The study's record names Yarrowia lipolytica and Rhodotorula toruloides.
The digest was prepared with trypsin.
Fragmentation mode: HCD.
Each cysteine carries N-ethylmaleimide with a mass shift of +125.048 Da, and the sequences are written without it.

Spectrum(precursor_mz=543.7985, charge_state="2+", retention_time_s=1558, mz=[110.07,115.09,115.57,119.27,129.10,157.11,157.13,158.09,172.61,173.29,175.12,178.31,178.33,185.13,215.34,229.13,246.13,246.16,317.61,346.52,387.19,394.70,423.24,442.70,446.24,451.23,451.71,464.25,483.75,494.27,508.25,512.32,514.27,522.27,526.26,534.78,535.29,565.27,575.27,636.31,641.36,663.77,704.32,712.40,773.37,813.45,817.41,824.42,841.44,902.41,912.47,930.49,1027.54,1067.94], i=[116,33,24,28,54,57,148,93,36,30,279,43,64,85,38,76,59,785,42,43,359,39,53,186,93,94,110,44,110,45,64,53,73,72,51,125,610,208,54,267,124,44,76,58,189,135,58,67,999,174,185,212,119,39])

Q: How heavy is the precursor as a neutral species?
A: The expression (m/z − 1.00728) × 2 evaluates to 1085.582 Da.

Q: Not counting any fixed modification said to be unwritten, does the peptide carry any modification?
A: No reportable modification.

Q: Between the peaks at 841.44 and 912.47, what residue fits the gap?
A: The difference is 71.03, which corresponds to alanine (A), residue mass 71.04.

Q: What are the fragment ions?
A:
* 175.12 = y1 +R
* 246.16 = y2 +A
* 446.24 = y4 +AE
* 575.27 = y5 +E
* 704.32 = y6 +E
* 817.41 = y7 +L
* 930.49 = y8 +L
* 512.32 = b4
* 641.36 = b5 +E
* 712.40 = b6 +A
* 841.44 = b7 +E
* 912.47 = b8 +A
* 157.11 = y1-H2O
* 158.09 = y1-NH3
* 229.13 = y2-NH3
* 824.42 = b7-NH3
* 813.45 = a7
* 535.29 = prec-NH3 2+

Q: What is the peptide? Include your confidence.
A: RLLEEAEAR
Match probability: 99%
Likely also present: ALEHAFQDR (2+), giving b2 185.13, b4 451.23, b5 522.27, y4 565.27, y5 636.31, y6 773.37, y7 902.41